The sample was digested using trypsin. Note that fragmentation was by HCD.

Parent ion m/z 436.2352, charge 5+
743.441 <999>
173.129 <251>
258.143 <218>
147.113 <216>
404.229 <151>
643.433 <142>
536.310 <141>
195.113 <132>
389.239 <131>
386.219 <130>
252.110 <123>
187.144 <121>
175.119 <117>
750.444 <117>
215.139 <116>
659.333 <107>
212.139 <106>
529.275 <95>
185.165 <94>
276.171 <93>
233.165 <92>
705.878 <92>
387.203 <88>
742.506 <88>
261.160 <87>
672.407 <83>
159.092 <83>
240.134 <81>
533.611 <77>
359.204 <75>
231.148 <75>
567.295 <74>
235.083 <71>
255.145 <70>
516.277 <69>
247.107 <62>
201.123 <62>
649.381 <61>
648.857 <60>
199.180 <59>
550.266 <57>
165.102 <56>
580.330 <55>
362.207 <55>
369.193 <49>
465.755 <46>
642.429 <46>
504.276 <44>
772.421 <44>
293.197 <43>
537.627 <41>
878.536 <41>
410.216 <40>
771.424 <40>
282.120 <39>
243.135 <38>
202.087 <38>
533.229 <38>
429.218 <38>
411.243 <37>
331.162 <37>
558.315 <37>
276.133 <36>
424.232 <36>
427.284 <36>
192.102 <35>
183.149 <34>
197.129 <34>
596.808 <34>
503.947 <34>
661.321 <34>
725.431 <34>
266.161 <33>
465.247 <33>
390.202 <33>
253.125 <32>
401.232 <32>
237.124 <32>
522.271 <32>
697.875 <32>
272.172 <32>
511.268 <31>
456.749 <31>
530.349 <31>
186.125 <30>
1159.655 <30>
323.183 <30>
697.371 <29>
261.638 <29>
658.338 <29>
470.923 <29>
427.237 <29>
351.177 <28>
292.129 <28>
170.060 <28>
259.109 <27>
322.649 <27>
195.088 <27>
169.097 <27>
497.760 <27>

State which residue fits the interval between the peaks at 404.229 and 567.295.
Peak-to-peak difference 163.066; matches tyrosine (Y), residue mass 163.063.

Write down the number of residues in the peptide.
The peptide has 18 residues.

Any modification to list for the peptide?
No modifications to list.

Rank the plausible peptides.
* KFQYTVNHSGHKTIFLEK 99%

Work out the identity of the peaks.
147.113: y1, 389.239: y3, 536.310: y4, 750.444: y6, 878.536: y7, 1159.655: y10, 580.330: y10^2, 648.857: y11^2, 705.878: y12^2, 470.923: y12^3, 503.947: y13^3, 537.627: y14^3, 276.171: b2, 404.229: b3, 567.295: b4, 258.143: y2-H2O, 697.371: y12-NH3^2, 386.219: b3-H2O, 387.203: b3-NH3, 550.266: b4-NH3, 282.120: int HSG, 323.183: int GHK, 351.177: int VNH, 362.207: int TIF, 390.202: int FLE, 410.216: int SGHK, 424.232: int GHKT, 504.276: y13^3+i, 697.875: y12-NH3^2+i

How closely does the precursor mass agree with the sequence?
The error is -1.5 ppm relative to the theoretical m/z of 436.2359.

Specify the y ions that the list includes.
y1, y3, y4, y6, y7, y10, y11, y12, y13 and y14.

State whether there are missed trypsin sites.
2 altogether: after K1 and K12.